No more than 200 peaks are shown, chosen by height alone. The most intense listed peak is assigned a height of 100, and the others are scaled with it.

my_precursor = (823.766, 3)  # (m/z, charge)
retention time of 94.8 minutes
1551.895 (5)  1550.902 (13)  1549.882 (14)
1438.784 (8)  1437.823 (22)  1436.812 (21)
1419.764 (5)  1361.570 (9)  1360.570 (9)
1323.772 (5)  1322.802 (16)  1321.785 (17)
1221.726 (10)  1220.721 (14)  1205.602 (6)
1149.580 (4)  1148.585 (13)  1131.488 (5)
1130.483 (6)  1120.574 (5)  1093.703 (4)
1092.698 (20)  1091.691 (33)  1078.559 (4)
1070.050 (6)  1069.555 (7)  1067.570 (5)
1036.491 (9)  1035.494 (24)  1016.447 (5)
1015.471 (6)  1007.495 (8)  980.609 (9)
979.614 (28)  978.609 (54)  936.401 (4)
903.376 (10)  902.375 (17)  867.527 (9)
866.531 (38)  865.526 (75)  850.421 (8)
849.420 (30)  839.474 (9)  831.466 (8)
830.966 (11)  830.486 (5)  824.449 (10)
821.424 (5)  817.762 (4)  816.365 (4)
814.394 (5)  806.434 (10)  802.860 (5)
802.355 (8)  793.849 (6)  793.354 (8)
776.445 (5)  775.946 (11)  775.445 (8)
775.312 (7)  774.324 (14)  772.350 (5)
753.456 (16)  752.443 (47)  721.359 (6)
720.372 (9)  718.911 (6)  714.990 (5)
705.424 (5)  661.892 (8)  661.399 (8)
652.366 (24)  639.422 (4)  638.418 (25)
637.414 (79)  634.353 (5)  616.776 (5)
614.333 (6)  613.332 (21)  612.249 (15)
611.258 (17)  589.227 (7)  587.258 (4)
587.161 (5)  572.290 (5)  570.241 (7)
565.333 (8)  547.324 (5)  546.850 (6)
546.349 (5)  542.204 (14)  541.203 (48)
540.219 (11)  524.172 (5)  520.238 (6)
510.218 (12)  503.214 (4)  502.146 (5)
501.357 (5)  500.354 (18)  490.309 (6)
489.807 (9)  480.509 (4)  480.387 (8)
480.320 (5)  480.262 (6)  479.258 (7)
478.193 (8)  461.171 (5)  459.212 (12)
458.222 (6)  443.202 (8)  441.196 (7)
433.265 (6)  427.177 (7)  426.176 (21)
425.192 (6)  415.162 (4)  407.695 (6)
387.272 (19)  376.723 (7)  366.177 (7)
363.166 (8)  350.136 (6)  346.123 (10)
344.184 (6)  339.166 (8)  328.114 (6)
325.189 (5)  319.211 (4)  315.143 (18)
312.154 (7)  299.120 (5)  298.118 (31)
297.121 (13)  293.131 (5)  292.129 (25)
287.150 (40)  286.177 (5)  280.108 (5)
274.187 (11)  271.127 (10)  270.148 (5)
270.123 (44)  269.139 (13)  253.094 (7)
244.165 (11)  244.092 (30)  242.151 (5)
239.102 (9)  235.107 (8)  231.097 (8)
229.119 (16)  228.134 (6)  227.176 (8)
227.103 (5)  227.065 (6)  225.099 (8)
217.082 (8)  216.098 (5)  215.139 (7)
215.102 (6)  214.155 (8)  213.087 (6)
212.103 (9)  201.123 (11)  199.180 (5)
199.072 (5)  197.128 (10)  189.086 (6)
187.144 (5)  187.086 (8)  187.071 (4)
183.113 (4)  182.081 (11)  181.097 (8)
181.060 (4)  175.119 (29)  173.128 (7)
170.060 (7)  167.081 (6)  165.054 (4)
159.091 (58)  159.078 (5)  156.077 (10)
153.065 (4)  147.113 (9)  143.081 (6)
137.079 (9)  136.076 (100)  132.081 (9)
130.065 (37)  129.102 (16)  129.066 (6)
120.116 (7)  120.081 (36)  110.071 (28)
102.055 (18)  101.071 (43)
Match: QWQDAYQLDTELIIDHIIVR - almost certain
Elemental formula: C112H173N29O34
Matched intensity: 64%
Bonds covered: 16 of 19
Organism: Drosophila melanogaster
Order not shown by the fragments: Q1-W2, D4-Y6
Ion assignments: 136.076 immonium Y | 637.414 y5 | 865.526 y7 | 159.091 immonium W | 978.609 y8 | 541.203 b4-NH3 | 752.443 y6 | 101.071 a1 | 287.150 a2 | 866.531 y7 isotope | 1091.691 y9 | 298.118 b2-NH3 | 244.092 int. QD | 175.119 y1 | 110.071 immonium H | 979.614 y8 isotope | 638.418 y5 isotope | 292.129 int. YQ | 1437.823 y12 isotope | 426.176 b3-NH3 | 1436.812 y12 | 1092.698 y9 isotope | 387.272 y3 | 500.354 y4 | 315.143 b2 | 102.055 immonium E | 1321.785 y11 | 611.258 b5-H2O | 902.375 b7-H2O | 229.119 int. LD | 612.249 b5-NH3 | 1549.882 y13 | 542.204 b4-NH3 isotope | 1220.721 y10 | 774.324 b6-H2O | 201.123 int. LD-CO | 540.219 b4-H2O | 274.187 y2 | 830.966 y14-NH3^2 | 775.946 y13^2 isotope | 346.123 int. DTE | 903.376 b7-H2O isotope | 1221.726 y10 isotope | 1361.570 b11-NH3 | 489.807 y8^2 | 839.474 y14^2 | 137.079 immonium Y isotope | 867.527 y7 2nd isotope | 1360.570 b11-H2O | 225.099 int. DH-CO | 831.466 y14-NH3^2 isotope | 443.202 b3 | 227.176 int. LI | 214.155 int. QL-CO | 478.193 int. QDAY | 363.166 int. AYQ | 217.082 int. DT | 235.107 int. AY | 661.399 y11^2 | 775.445 y13^2 | 231.097 int. TE | 376.723 y6^2 | 253.094 int. DH | 366.177 int. IDH | 427.177 b3-NH3 isotope | 775.312 b6-NH3 | 1069.555 y18-NH3^2 | 479.258 int. IIDH | 328.114 int. DTE-H2O | 189.086 int. DT-CO | 350.136 int. DAY | 718.911 y12^2 | 213.087 int. TE-H2O | 1070.050 y18-NH3^2 isotope | 490.309 y8^2 isotope | 546.850 y9^2 isotope | 1130.483 b9-H2O | 1015.471 b8-H2O | 520.238 int. YQLD | 425.192 b3-H2O | 458.222 int. QLDT | 433.265 y7^2 | 159.078 int. DA-CO | 1131.488 b9-H2O isotope | 830.486 y14-H2O^2 | 242.151 int. QL | 199.180 int. LI-CO | 501.357 y4 isotope | 1016.447 b8-NH3 | 216.098 int. QD-CO | 546.349 y9^2 | 776.445 y13^2 2nd isotope | 199.072 int. DT-H2O | 299.120 b2-NH3 isotope | 293.131 int. YQ isotope | 1419.764 y12-NH3 | 319.211 y5^2 | 817.762 parent-H2O^3 | 1093.703 y9 2nd isotope | 187.071 int. DA | 639.422 y5 2nd isotope

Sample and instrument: The sample was taken from Drosophila melanogaster. The peptides result from digestion with trypsin. Fragmentation was carried out by HCD, with Q Exactive as the instrument.